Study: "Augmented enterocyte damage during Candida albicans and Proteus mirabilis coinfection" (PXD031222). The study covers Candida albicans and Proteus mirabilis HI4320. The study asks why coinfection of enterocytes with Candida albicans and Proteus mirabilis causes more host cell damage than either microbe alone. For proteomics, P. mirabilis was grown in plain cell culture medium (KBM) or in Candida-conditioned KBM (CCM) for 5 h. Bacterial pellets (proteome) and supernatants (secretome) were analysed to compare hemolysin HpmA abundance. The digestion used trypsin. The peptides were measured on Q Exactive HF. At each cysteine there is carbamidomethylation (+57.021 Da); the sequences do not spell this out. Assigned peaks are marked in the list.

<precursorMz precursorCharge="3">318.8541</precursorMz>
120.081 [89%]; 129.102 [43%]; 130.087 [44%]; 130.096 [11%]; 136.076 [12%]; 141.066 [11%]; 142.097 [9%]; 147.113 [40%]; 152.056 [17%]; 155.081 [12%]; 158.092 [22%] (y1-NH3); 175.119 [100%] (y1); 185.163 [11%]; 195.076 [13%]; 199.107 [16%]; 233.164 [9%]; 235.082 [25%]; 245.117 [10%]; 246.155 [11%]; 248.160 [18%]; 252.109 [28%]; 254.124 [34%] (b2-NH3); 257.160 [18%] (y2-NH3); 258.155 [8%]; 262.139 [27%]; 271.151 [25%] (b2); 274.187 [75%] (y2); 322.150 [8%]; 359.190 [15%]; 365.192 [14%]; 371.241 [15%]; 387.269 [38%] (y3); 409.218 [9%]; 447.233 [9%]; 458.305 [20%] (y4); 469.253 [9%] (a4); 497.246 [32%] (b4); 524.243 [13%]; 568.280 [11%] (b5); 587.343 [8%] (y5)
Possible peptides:
* NRPEAIVR (99%)
Formula: C40H71N15O12 | Calculated mass: 953.5407 Da | Precursor mass error: -0.2 ppm | Bonds covered: 6 of 7 | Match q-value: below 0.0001 | Protein: tRNA/rRNA methyltransferase (PMI0401, B4EUY2) | Observed mass: 953.540 Da